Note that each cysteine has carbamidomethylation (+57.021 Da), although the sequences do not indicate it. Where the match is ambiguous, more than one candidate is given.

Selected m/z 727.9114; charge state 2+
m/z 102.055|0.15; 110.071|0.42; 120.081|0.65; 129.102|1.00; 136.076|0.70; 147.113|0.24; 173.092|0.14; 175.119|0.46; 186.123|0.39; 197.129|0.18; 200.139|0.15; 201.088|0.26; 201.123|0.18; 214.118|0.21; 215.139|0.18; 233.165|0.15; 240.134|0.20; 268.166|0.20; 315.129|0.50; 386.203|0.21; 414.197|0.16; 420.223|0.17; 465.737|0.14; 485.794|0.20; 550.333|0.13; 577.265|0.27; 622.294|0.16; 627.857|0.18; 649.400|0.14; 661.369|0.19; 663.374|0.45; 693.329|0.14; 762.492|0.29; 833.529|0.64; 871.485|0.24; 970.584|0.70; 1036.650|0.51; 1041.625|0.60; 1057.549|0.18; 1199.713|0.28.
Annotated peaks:
m/z 175.12: y1
m/z 550.33: y4
m/z 649.40: y5
m/z 762.49: y6
m/z 833.53: y7
m/z 970.58: y8
m/z 485.79: y8++
m/z 1041.63: y9
m/z 201.09: b2
m/z 315.13: b3
m/z 414.20: b4
m/z 622.29: b6
m/z 693.33: b7
m/z 173.09: a2
m/z 386.20: a4
m/z 186.12: NV-CO internal
m/z 214.12: NV internal
m/z 102.06: E immonium
m/z 110.07: H immonium
m/z 136.08: Y immonium
Ranking:
* AENVAHALVYVIR, 0.99
Modifications: none
Elemental formula: C66H107N19O18
Precursor mass error: +2.8 ppm
Matched intensity: 54%
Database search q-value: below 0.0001
Source protein: 15-hydroxyprostaglandin dehydrogenase [NAD(+)]-like (A0A7M7G6X8)
Precursor neutral mass: 1453.808 Da
Order not shown by the fragments: A1-E2, Y10-I12

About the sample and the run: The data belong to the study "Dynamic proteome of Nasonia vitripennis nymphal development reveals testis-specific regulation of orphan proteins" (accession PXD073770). Sample origin: Nasonia vitripennis. The proteins underwent trypsin digestion. Instrument of acquisition: Q Exactive HF.